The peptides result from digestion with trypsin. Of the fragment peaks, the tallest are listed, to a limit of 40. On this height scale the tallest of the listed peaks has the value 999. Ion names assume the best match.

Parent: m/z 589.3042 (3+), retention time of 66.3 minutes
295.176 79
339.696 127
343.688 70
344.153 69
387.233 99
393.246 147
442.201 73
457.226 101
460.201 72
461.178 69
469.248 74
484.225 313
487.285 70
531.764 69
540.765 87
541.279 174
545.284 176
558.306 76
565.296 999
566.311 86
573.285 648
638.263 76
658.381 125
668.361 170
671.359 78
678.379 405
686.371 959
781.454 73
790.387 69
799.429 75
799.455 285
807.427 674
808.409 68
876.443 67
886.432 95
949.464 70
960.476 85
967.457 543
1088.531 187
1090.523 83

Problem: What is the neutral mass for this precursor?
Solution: In daltons, 1764.891, from (m/z − 1.00728) × 3.

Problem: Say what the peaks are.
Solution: {"y3 +VFK": 393.246, "y5 +GD": 565.296, "y6 +I": 678.379, "y6^2": 339.696, "y7 +E": 807.427, "y8 +C(+57.02)": 967.457, "y8^2": 484.225, "y9^2 +I": 540.765, "b4": 460.201, "b5 +I": 573.285, "b6 +I": 686.371, "b6^2": 343.688, "b7 +I": 799.455, "b9 +C(+57.02)E": 1088.531, "y7-17": 790.387, "y9-18^2": 531.764, "b4-18": 442.201, "b6-18": 668.361, "b7-18": 781.454, "int DDII": 457.226}

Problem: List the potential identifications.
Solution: TKDDIIIC(+57.02)EIGDVFK - secure, 99%